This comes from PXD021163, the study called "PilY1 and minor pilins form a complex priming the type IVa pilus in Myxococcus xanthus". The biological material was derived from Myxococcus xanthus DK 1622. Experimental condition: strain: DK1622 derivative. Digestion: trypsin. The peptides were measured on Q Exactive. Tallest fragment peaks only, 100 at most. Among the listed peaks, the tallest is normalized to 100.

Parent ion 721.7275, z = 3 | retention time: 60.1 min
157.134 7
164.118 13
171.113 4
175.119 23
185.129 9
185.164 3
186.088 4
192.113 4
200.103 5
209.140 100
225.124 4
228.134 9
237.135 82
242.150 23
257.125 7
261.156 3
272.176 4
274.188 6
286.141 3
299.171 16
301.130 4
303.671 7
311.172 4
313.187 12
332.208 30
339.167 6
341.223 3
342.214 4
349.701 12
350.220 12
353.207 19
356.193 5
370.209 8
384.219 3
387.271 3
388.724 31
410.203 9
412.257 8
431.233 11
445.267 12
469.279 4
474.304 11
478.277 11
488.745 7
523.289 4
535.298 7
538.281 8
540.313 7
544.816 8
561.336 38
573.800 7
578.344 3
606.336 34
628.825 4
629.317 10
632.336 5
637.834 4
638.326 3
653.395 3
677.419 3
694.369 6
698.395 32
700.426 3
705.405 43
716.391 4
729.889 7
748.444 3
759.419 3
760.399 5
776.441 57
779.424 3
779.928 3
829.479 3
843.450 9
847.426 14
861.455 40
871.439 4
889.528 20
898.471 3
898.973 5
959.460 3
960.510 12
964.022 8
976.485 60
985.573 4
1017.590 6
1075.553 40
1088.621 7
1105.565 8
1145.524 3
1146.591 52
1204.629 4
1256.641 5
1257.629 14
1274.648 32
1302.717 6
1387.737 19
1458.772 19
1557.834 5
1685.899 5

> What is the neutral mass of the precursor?
M = (m/z − 1.00728) × 3 = 2162.161 Da.

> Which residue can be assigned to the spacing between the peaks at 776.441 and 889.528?
The residue mass of leucine or isoleucine (L/I) is 113.084, which matches the gap of 113.087.

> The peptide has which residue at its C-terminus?
Arginine [R].

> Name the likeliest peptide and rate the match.
HVLQGAVALQAVDYHSSLVR
Reliability: 0.99

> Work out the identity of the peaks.
157.134 (int AL-CO); 171.113 (int AV); 175.119 (y1); 185.129 (int AL); 186.088 (int QG); 200.103 (int QA); 209.140 (a2); 228.134 (int GAV); 237.135 (b2); 242.150 (int LQ); 257.125 (int QGA); 274.188 (y2); 286.141 (int AVD); 299.171 (int LQG); 301.130 (int YH); 303.671 (b6²⁺); 313.187 (int ALQ); 332.208 (b3-H2O); 349.701 (y6²⁺); 350.220 (b3); 353.207 (b7²⁺); 356.193 (int QGAV); 370.209 (int LQGA); 387.271 (y3); 388.724 (b8²⁺); 412.257 (int VALQ); 431.233 (y7²⁺); 445.267 (b9²⁺); 474.304 (y4); 478.277 (b4); 488.745 (y8²⁺); 535.298 (b5); 538.281 (y9²⁺); 544.816 (b11²⁺); 561.336 (y5); 573.800 (y10²⁺); 578.344 (a6); 606.336 (b6); 628.825 (y11-H2O²⁺); 629.317 (y11-NH3²⁺); 637.834 (y11²⁺); 694.369 (y12²⁺); 698.395 (y6); 705.405 (b7); 729.889 (y13²⁺); 748.444 (a8); 759.419 (b8-NH3); 776.441 (b8); 779.424 (y14²⁺); 779.928 (y14²⁺ iso1); 843.450 (y16²⁺); 861.455 (y7); 889.528 (b9); 898.471 (y17-H2O²⁺); 898.973 (y17-NH3²⁺); 959.460 (y8-NH3); 964.022 (y18²⁺); 976.485 (y8); 1017.590 (b10); 1075.553 (y9); 1088.621 (b11); 1146.591 (y10); 1256.641 (y11-H2O); 1257.629 (y11-NH3); 1274.648 (y11); 1302.717 (b13); 1387.737 (y12); 1458.772 (y13); 1557.834 (y14); 1685.899 (y16)

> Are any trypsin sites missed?
No missed sites.